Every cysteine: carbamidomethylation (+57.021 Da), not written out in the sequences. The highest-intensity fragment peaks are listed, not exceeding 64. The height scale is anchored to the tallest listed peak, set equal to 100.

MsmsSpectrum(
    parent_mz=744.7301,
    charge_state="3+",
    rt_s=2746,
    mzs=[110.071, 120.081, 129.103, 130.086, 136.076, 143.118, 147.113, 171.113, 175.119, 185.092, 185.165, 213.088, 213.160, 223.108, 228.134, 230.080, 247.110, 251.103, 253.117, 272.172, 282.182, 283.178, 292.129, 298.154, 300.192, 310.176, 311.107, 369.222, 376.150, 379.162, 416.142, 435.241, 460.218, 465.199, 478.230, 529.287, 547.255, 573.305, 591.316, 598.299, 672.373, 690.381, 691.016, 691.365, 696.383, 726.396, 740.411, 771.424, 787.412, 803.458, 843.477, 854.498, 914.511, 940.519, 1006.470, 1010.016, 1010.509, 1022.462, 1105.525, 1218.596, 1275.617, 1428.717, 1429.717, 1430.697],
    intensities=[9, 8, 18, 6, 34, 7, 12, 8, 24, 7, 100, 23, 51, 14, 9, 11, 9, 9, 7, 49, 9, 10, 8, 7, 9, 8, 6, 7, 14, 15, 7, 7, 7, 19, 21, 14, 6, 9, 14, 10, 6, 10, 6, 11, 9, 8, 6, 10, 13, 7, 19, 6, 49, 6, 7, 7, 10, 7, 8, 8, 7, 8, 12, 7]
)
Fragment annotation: 147.113 is y1; 310.176 is y2; 843.477 is y7; 914.511 is y8; 1428.717 is y13; 1010.016 is y18(2+); 213.160 is b2; 300.192 is b3; 591.316 is b5; 690.381 is b6; 803.458 is b7; 1218.596 is b11; 129.103 is y1-H2O; 130.086 is y1-NH3; 726.396 is y6-H2O; 282.182 is b3-H2O; 573.305 is b5-H2O; 672.373 is b6-H2O; 185.165 is a2; 143.118 is int IG-CO; 171.113 is int IG; 185.092 is int PS; 223.108 is int SY-CO; 228.134 is int QV; 251.103 is int SY; 292.129 is int YQ; 379.162 is int SYQ; 416.142 is int GEDN; 478.230 is int VSYQ; 598.299 is int PSHLY; 110.071 is Imm-H; 136.076 is Imm-Y; 1010.509 is y18(2+) isotope; 1429.717 is y13 isotope
Call: IVSYQVIGEDNVAVPSHLYK selected as M+1 (high)
Mods: none | Chemical formula: C102H159N25O31 | Source protein: Nuclease EXOG, mitochondrial (EXOG, Q9Y2C4) | Position in protein: 211-230 | Measured neutral mass: 2231.168 Da (M+1 peak) | Order not fixed by the main ion series: I1-V2, Y4-Q5, G8-N11, V14-L18

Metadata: The sample material stems from Homo sapiens. The sample was digested using trypsin. The experiment used HCD for fragmentation.